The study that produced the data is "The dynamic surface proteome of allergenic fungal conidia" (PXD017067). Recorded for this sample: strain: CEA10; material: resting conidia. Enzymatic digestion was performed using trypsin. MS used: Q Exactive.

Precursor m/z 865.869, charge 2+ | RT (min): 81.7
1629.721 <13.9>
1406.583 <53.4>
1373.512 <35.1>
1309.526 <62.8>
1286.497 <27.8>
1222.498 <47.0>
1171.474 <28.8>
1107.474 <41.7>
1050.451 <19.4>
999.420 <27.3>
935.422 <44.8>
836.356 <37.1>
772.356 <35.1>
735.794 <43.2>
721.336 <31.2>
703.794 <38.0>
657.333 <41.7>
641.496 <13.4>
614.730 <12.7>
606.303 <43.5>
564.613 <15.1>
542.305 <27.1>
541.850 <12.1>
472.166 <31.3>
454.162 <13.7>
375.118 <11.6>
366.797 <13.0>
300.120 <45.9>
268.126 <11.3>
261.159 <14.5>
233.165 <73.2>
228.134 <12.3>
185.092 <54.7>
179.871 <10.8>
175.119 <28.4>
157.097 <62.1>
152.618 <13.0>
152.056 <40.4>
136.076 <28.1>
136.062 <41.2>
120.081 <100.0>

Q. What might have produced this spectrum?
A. FLPSDGDYDDNVM[Oxidation]AR - near certain, 99%

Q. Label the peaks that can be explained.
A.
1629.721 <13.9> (?)
1406.583 <53.4> (y13-64)
1373.512 <35.1> (y12)
1309.526 <62.8> (y12-64)
1286.497 <27.8> (y11)
1222.498 <47.0> (y11-64)
1171.474 <28.8> (y10)
1107.474 <41.7> (y10-64)
1050.451 <19.4> (y9-64)
999.420 <27.3> (y8)
935.422 <44.8> (y8-64)
836.356 <37.1> (y7)
772.356 <35.1> (y7-64)
735.794 <43.2> (y13^2)
721.336 <31.2> (y6)
703.794 <38.0> (y13-64^2)
657.333 <41.7> (y6-64)
641.496 <13.4> (?)
614.730 <12.7> (?)
606.303 <43.5> (y5)
564.613 <15.1> (?)
542.305 <27.1> (y5-64)
541.850 <12.1> (?)
472.166 <31.3> (internal PSDGD)
454.162 <13.7> (?)
375.118 <11.6> (internal SDGD)
366.797 <13.0> (?)
300.120 <45.9> (internal PSD)
268.126 <11.3> (?)
261.159 <14.5> (b2)
233.165 <73.2> (a2)
228.134 <12.3> (?)
185.092 <54.7> (?)
179.871 <10.8> (?)
175.119 <28.4> (y1)
157.097 <62.1> (?)
152.618 <13.0> (?)
152.056 <40.4> (?)
136.076 <28.1> (immonium Y)
136.062 <41.2> (?)
120.081 <100.0> (immonium F)